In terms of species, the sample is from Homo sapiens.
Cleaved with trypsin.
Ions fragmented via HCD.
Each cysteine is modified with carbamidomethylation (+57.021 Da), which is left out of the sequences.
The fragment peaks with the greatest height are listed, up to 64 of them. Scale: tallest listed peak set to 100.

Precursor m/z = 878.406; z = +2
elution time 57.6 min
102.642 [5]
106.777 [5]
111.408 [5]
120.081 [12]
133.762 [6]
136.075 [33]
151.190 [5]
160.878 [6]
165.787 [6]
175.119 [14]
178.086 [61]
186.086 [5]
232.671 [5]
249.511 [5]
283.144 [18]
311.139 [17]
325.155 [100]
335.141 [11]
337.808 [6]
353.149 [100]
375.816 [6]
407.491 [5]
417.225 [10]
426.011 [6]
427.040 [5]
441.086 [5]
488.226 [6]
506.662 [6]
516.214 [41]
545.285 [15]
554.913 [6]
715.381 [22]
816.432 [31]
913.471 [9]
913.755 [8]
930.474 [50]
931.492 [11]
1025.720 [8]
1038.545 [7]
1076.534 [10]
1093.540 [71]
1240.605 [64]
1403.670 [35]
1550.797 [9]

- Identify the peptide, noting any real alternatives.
  (ac)-YFYFYNTGLQNQR
Estimated confidence: 99%

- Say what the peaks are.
  immonium F 120.08, immonium Y 136.08, y1 175.12, a1 178.09, FY-CO internal 283.14, FY internal 311.14, a2 325.16, b2-H2O 335.14, b2 353.15, y3 417.23, b3 516.21, y6 715.38, y7 816.43, y8 930.47, y9 1093.54, y10 1240.61, y11 1403.67